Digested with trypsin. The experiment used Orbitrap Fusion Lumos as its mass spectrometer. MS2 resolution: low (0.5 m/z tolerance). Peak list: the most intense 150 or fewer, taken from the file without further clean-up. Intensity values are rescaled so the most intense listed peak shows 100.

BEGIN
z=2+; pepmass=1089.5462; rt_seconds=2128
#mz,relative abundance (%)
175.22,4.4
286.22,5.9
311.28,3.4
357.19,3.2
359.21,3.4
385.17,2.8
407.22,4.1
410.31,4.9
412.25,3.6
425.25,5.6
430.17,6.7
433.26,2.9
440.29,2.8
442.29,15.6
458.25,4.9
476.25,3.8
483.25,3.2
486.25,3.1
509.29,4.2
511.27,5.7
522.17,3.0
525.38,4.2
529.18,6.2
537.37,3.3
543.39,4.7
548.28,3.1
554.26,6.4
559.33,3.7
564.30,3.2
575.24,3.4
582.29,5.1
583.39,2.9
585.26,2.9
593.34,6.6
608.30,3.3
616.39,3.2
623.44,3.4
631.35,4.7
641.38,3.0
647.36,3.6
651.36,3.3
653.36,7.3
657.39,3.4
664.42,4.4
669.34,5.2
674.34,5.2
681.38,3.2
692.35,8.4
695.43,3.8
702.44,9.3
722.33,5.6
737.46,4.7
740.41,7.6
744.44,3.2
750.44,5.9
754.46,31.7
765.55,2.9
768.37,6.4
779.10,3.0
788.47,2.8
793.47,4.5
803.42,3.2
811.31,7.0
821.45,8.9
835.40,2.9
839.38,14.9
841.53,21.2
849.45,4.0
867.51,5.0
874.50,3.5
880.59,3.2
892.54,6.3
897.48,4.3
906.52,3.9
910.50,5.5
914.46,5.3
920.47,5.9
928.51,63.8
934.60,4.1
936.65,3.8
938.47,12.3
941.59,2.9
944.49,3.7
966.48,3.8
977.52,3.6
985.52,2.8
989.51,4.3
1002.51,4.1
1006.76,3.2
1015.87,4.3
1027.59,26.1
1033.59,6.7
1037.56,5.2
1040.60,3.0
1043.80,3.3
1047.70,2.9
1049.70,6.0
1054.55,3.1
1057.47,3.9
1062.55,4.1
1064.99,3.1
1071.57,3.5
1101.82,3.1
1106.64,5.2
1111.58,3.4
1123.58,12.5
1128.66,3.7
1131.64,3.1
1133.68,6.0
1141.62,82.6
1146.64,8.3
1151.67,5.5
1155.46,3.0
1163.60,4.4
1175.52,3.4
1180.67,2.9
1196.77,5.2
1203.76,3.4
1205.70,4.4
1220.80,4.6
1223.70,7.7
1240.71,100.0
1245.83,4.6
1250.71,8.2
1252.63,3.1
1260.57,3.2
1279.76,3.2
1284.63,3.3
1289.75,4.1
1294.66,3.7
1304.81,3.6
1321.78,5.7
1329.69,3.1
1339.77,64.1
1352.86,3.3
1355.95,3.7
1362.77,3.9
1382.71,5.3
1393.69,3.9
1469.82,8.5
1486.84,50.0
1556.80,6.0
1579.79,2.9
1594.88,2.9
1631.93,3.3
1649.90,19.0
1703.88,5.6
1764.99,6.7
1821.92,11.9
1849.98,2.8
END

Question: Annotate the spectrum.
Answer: 175.22: y1 +R | 442.29: y4 +PGL | 543.39: y5 +T | 657.39: y6 +N | 754.46: y7 +P | 841.53: y8 +S | 928.51: y9 +S | 1027.59: y10 +V | 1141.62: y11 +N | 1240.71: y12 +V | 1339.77: y13 +V | 1486.84: y14 +F | 1649.90: y15 +Y | 1764.99: y16 +D | 1821.92: y17 +G | 286.22: b3 +VAD | 357.19: b4 +A | 529.18: b6 +GD | 692.35: b7 +Y | 839.38: b8 +F | 938.47: b9 +V | 1037.56: b10 +V | 1151.67: b11 +N | 1250.71: b12 +V | 425.25: y4-NH3 | 525.38: y5-H2O | 737.46: y7-NH3 | 1223.70: y12-NH3 | 1321.78: y13-H2O | 1469.82: y14-NH3 | 1631.93: y15-H2O | 511.27: b6-H2O | 674.34: b7-H2O | 821.45: b8-H2O | 920.47: b9-H2O | 664.42: a7 | 811.31: a8 | 1123.58: y11-H2O or a11

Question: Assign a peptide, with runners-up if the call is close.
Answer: VADAGDYFVVNVSSPNTPGLR (confident, 99%)

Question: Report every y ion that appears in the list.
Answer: y1, y4, y5, y6, y7, y8, y9, y10, y11, y12, y13, y14, y15, y16 and y17.

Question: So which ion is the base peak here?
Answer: Peak at m/z 1240.71, assigned y12: the last 12 residues (VNVSSPNTPGLR), charge 1+.

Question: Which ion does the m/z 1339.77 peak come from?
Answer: m/z 1339.77 is due to y13, that is, the last 13 residues (VVNVSSPNTPGLR), charge 1+.

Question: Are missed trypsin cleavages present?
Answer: No missed sites.